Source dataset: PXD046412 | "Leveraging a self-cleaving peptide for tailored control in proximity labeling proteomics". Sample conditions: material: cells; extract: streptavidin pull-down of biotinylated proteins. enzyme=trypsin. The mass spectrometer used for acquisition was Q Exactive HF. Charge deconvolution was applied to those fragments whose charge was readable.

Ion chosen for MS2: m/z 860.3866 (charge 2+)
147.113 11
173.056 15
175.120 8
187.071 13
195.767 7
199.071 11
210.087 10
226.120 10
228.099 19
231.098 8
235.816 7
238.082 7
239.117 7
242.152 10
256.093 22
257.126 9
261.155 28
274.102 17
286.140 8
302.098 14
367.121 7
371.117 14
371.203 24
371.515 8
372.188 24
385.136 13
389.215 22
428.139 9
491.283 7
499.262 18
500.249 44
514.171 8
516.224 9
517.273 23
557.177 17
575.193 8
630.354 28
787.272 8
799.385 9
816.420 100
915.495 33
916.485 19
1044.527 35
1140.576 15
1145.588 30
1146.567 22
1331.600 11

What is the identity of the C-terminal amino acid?
It is lysine (K).

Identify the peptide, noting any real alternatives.
* DGTDGETEVGEIQQNK	99%

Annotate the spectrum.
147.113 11 y1
173.056 15 b2
175.120 8 unassigned
187.071 13 int GE
195.767 7 unassigned
199.071 11 unassigned
210.087 10 unassigned
226.120 10 unassigned
228.099 19 unassigned
231.098 8 int ET
235.816 7 unassigned
238.082 7 unassigned
239.117 7 unassigned
242.152 10 int IQ
256.093 22 b3-H2O
257.126 9 int QQ
261.155 28 y2
274.102 17 b3
286.140 8 int EVG
302.098 14 int DGE
367.121 7 unassigned
371.117 14 b4-H2O
371.203 24 y3-H2O
371.515 8 unassigned
372.188 24 y3-NH3
385.136 13 unassigned
389.215 22 y3
428.139 9 b5-H2O
491.283 7 unassigned
499.262 18 y4-H2O
500.249 44 y4-NH3
514.171 8 unassigned
516.224 9 unassigned
517.273 23 y4
557.177 17 b6-H2O
575.193 8 b6
630.354 28 y5
787.272 8 b8-H2O
799.385 9 y7-NH3
816.420 100 y7
915.495 33 y8
916.485 19 unassigned
1044.527 35 y9
1140.576 15 unassigned
1145.588 30 y10
1146.567 22 unassigned
1331.600 11 unassigned

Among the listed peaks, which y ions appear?
y1, y2, y3, y4, y5, y7, y8, y9 and y10.

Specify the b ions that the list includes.
b2, b3 and b6.

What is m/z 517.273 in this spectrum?
Peak m/z 517.273 -> y4: the last 4 residues (QQNK), charge 1+.